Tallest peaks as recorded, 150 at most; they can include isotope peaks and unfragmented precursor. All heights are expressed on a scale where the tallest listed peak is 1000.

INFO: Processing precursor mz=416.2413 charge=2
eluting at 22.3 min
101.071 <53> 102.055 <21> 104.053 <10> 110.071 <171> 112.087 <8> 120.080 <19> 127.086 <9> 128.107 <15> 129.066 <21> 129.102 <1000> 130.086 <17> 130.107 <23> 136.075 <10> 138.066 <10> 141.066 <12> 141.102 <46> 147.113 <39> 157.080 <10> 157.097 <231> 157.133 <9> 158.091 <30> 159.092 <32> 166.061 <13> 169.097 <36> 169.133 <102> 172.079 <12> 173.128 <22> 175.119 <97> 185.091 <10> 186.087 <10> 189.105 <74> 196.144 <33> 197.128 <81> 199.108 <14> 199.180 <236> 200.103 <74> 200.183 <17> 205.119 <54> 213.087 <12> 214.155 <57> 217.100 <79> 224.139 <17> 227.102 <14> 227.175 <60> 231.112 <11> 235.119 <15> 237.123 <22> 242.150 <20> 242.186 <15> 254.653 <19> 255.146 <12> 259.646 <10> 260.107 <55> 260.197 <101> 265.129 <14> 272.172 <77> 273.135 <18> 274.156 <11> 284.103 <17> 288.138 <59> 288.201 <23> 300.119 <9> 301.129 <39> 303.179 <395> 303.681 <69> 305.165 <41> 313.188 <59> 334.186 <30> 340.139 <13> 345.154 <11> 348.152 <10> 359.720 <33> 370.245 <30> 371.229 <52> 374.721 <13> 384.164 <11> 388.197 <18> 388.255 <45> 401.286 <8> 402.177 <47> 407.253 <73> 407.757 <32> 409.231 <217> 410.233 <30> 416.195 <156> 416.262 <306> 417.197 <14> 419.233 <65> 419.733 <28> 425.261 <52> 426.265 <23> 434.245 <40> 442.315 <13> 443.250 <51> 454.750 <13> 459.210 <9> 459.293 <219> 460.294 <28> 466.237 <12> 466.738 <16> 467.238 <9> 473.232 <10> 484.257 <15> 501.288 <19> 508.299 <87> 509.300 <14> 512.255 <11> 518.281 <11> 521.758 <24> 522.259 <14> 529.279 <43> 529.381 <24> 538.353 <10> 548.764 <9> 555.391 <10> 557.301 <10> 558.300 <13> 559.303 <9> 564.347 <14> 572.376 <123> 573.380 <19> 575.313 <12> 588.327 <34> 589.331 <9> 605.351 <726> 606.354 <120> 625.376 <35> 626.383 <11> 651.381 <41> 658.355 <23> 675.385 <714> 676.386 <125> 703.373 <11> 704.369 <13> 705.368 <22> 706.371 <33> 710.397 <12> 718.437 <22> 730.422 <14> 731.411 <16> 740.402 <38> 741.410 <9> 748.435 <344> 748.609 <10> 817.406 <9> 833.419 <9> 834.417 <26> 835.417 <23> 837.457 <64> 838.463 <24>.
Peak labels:
| m/z | ion |
|---|---|
| 147.113 | y1 +K |
| 260.197 | y2 +L |
| 388.255 | y3 +Q |
| 459.293 | y4 +A |
| 572.376 | y5 +L |
| 675.385 | y6 +C |
| 157.097 | b2 +GV |
| 260.107 | b3 +C |
| 130.086 | y1-NH3 |
| 242.186 | y2-H2O |
| 370.245 | y3-H2O |
| 371.229 | y3-NH3 |
| 658.355 | y6-NH3 |
| 129.102 | a2 |
| 288.138 | int. CLA |
| 313.188 | int. LAQ |
| 416.195 | int. CLAQ |
| 101.071 | imm Q |
| 130.107 | a2 13C |
| 417.197 | int. CLAQ 13C |
| 460.294 | y4 13C |
| 573.380 | y5 13C |
| 676.386 | y6 13C |
Match: GVCLAQLK
Chance of being right: 0.99
Modifications: none
Theoretical neutral mass: 830.4684 Da
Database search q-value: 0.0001
Source protein: Tetratricopeptide TPR_2 repeat protein (Amuc_0544, B2UP12)
Protein's organism: Akkermansia muciniphila
Measured neutral mass: 830.468 Da
Residues the ladder does not order: G1-V2
Likely interfering peptide: VTYHPSYLLR [z=3] - y1 175.119, y2 288.201, y3 401.286, y4 564.347, y5 651.381, y6 748.435

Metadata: The sample was obtained from Akkermansia muciniphila ATCC BAA-835. The sample: strain: MucT (ATCC BAA-835); material: cells; medium: basal medium; treatment: vehicle control; time: 21 h. Digestion of the proteins employed trypsin. Spectra were acquired by HCD fragmentation; the instrument was Orbitrap Exploris 480.